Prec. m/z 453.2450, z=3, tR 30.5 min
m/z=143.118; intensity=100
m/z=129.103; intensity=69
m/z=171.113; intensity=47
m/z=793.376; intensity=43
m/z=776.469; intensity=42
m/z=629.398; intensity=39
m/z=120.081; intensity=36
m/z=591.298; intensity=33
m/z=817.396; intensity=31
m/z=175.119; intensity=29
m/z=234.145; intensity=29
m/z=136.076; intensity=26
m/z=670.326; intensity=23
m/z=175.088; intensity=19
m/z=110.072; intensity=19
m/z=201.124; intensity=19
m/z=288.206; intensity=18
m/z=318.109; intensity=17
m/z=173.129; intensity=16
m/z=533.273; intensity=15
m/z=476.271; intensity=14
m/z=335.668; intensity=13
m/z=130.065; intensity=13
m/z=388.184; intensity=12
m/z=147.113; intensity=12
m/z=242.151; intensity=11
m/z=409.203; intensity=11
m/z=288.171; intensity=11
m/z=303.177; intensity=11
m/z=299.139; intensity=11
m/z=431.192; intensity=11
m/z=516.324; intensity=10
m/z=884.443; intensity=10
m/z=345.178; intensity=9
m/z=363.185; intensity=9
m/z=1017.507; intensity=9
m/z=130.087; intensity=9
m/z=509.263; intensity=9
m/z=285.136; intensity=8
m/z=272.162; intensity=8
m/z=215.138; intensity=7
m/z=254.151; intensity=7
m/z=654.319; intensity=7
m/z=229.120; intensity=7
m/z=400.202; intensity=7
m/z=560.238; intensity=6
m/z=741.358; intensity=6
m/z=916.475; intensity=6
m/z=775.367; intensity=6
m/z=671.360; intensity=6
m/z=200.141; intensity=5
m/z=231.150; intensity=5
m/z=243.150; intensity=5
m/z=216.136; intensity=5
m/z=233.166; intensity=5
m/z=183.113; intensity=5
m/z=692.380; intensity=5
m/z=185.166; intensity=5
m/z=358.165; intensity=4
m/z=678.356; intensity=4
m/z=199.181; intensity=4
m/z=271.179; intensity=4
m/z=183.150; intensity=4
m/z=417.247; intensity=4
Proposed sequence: GLAVTVFHTEQR
How sure: 0.99
Modifications: none | Elemental formula: C60H96N18O18 | Measured neutral mass: 1356.713 Da | Order not fixed by the main ion series: G1-L2, T9-E10
Assignments: 143.118 a2; 171.113 b2; 120.081 immonium F; 817.396 y6; 175.119 y1; 670.326 y5; 110.072 immonium H; 533.273 y4; 335.668 y5²⁺; 242.151 b3; 409.203 y6²⁺; 303.177 y2; 1017.507 y8; 509.263 y8²⁺; 272.162 internal AVT; 254.151 internal AVT-H2O; 400.202 y6-H2O²⁺; 916.475 y7

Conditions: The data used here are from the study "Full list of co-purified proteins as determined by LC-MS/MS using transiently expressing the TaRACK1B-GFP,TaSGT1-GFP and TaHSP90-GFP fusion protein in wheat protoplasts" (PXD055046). Source species: Triticum aestivum. Sample conditions: material: protoplasts; genotype: transient expression of TaSGT1-GFP; treatment: bait TaSGT1-GFP; time: 16 h after transfection; extract: immunoprecipitation eluate. The sample was digested using trypsin. The experiment used HCD for fragmentation.